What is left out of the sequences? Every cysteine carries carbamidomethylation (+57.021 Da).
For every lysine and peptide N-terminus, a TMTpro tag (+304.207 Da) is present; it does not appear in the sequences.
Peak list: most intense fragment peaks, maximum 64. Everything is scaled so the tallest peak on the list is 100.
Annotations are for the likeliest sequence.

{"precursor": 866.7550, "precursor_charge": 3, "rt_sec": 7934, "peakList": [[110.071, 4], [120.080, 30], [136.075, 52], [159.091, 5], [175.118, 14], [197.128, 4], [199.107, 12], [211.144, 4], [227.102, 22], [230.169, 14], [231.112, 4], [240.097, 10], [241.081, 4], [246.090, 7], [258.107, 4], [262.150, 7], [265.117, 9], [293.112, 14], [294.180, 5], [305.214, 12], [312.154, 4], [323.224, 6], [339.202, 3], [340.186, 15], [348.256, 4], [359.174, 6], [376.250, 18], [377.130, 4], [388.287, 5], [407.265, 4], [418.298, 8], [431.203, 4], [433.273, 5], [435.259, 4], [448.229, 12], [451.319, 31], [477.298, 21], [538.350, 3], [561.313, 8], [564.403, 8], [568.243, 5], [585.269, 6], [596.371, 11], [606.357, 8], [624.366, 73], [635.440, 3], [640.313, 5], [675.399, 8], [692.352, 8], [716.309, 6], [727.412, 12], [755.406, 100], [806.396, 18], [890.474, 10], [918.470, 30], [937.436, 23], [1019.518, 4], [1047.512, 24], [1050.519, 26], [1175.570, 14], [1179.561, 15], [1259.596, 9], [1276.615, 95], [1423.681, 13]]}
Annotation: 175.118 y1 +R, 262.150 y2 +S, 448.229 y3 +W, 561.313 y4 +L, 692.352 y5 +M, 806.396 y6 +N, 937.436 y7 +M, 1050.519 y8 +L, 1179.561 y9 +E, 1276.615 y10 +P, 1423.681 y11 +F, 376.250 b1 +A, 477.298 b2 +T, 624.366 b3 +F, 755.406 b4 +M, 918.470 b5 +Y, 1047.512 b6 +E, 1175.570 b7 +Q, 431.203 y3-NH3, 1259.596 y10-NH3, 606.357 b3-H2O, 348.256 a1, 596.371 a3, 727.412 a4, 890.474 a5, 1019.518 a6, 199.107 PE-CO internal, 227.102 PE internal, 240.097 EQ-H2O internal, 246.090 MN internal, 258.107 EQ internal, 265.117 YE-CO internal, 293.112 YE internal, 340.186 PEL internal, 359.174 LMN internal, 377.130 MNM internal, 568.243 YEQF internal, 585.269 PELMN internal, 716.309 PELMNM internal, 120.080 imm(F), 136.075 imm(Y), 159.091 imm(W), 305.214 cleaved tag
Rank 1: ATFMYEQFPELMNMLWSR (0.99)
Modified residues: only the fixed ones | Theoretical neutral mass: 2597.2441 Da | Error: -0.4 ppm | Source protein: Clathrin interactor 1 (Clint1, Q99KN9) | Measured neutral mass: 2597.243 Da

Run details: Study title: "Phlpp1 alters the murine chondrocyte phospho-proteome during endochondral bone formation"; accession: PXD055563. Sample from Mus musculus. Sample details: material: chondrocytes; extract: total protein (unenriched); fraction: 09. Proteolysis was carried out with trypsin. The spectra were recorded on Orbitrap Fusion Lumos.